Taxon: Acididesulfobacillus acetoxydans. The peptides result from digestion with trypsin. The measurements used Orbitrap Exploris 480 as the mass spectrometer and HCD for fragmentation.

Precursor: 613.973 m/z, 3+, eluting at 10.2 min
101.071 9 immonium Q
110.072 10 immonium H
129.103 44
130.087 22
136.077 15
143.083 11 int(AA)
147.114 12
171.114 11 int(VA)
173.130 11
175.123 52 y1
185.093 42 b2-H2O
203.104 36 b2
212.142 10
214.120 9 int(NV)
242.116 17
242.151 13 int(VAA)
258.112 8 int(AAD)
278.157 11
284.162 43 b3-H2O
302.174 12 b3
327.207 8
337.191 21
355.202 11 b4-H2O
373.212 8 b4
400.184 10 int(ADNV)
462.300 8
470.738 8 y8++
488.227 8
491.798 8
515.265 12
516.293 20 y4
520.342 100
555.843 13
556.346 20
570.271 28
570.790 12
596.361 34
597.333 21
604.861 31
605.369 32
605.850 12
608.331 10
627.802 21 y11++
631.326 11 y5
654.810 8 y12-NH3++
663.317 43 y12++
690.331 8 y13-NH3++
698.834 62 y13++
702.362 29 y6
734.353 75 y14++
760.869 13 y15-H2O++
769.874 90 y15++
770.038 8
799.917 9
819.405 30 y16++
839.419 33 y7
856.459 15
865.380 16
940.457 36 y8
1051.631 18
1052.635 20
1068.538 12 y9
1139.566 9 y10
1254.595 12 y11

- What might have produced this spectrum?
  TTVAAAADAQTHADNVQR
ID confidence: 99%

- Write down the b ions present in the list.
  b2, b3 and b4.

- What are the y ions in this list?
  y1, y4, y5, y6, y7, y8, y9, y10, y11, y12, y13, y14, y15 and y16.

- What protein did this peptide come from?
  NlpC/P60 family (DEACI_1563, A0A8S0W3F5), residues 239 to 256.